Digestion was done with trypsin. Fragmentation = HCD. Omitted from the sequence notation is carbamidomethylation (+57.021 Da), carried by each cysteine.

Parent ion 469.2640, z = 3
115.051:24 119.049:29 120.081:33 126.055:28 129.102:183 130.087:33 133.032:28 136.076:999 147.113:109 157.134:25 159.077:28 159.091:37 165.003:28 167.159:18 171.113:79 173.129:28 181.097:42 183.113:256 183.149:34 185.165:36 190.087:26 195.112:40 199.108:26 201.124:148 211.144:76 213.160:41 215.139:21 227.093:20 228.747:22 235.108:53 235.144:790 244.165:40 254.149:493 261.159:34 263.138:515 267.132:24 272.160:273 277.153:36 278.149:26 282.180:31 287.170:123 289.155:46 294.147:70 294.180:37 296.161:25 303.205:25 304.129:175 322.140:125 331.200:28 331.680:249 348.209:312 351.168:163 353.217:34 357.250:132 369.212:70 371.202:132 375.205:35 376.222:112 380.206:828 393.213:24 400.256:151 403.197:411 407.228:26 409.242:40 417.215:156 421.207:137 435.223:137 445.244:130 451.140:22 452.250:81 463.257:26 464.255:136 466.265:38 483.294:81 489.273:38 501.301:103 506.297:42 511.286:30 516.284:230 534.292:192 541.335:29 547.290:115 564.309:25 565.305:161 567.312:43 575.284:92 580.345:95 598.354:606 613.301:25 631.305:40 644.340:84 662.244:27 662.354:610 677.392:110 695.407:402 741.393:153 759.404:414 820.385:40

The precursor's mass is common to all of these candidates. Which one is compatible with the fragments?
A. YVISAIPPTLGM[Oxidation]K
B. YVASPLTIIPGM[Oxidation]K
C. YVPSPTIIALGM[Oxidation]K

Option: A; peptide: YVISAIPPTLGM[Oxidation]K.

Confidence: very high, 99%
Annotation: 136.08 is imm Y; 380.21 is y7^2; 235.14 is a2; 662.35 is y6; 598.35 is y6-CH4SO; 263.14 is b2; 254.15 is int(ISA-H2O); 759.40 is y7; 695.41 is y7-CH4SO; 348.21 is y7-CH4SO^2; 272.16 is int(ISA); 183.11 is int(IS-H2O); 331.68 is y6^2; 516.28 is b5-H2O; 534.29 is b5; 129.10 is y1-H2O; 351.17 is y3; 565.31 is y5; 741.39 is y7-H2O; 400.26 is y4-CH4SO; 201.12 is int(IS); 464.26 is y4; 371.20 is y7-H2O^2; 445.24 is b4-H2O; 287.17 is y3-CH4SO; 547.29 is y5-H2O; 376.22 is b3; 147.11 is y1; 501.30 is y5-CH4SO; 644.34 is y6-H2O; 171.11 is int(LG); 211.14 is int(IP); 369.21 is int(SAIP); 294.15 is y2; 181.10 is int(PT-H2O); 506.30 is a5; 213.16 is int(VI); 409.24 is int(IPPT); 195.11 is int(PP); 466.27 is int(PPTLG); 185.17 is int(VI-CO); 183.15 is int(IP-CO); 130.09 is y1-NH3; 282.18 is int(AIP); 159.08 is int(SA); 173.13 is int(IS-CO); 463.26 is b4; 278.15 is int(PPT-H2O); 199.11 is int(PT); 613.30 is int(PPTLGM[Oxidation]); 296.16 is int(PPT); 215.14 is int(TL)